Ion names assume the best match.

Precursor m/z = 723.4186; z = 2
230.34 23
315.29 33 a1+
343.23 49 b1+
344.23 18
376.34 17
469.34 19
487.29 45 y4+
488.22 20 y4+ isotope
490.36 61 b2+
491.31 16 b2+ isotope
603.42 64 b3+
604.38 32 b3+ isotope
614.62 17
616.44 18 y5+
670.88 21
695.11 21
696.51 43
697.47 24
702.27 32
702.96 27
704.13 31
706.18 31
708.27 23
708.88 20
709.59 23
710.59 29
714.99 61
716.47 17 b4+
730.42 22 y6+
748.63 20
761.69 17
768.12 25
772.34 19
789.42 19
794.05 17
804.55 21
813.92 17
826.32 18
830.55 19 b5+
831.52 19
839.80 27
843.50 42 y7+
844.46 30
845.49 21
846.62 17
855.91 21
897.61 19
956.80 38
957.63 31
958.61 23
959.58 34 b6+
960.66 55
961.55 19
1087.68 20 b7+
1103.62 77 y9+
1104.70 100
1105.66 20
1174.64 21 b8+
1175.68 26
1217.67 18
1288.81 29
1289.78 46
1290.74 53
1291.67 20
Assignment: (+229.16)-LFLINEQSPR, probability 0.99
Elemental formula: C63[13C]4H109N16[15N]O18
Monoisotopic mass: 1444.8241 Da
Matched intensity: 31%
Bonds covered: 8 of 9
Organism: Homo sapiens
Residues whose order the peaks leave open: P9-R10

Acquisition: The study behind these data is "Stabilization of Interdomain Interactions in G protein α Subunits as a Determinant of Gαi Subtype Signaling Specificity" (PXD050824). Derived from Homo sapiens. The digesting enzyme was trypsin. Fragmentation by CID; spectra measured on Orbitrap Fusion. Fragments were measured at unit resolution, so match them within 0.5 m/z.